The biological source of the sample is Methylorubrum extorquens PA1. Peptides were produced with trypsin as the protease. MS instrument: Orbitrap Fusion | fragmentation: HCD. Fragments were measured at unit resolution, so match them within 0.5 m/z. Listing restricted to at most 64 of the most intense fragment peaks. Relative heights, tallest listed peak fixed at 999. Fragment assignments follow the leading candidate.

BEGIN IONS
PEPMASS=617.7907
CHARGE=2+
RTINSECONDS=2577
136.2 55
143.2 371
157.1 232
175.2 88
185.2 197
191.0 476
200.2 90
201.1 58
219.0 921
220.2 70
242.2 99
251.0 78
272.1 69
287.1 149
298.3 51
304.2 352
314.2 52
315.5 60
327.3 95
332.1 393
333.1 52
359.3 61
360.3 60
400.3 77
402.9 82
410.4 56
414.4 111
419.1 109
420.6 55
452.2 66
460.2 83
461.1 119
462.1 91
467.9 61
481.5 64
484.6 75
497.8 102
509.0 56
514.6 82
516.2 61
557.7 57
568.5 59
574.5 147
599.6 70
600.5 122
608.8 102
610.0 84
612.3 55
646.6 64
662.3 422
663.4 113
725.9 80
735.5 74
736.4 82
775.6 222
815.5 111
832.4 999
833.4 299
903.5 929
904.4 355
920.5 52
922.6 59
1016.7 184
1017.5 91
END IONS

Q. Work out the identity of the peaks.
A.
  175.2 y_1
  419.1 y_3
  662.3 y_5
  775.6 y_6
  832.4 y_7
  903.5 y_8
  452.2 y_8++
  1016.7 y_9
  509.0 y_9++
  574.5 y_10++
  219.0 b_2
  332.1 b_3
  460.2 b_5
  157.1 y_1-H2O
  287.1 y_2-NH3
  815.5 y_7-NH3
  314.2 b_3-H2O
  191.0 a_2
  304.2 y_2 or a_3
  608.8 parent-H2O++
  663.4 y_5 isotope
  833.4 y_7 isotope
  904.4 y_8 isotope
  1017.5 y_9 isotope

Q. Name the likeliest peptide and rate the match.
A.
- SMIAGLNEDER 99%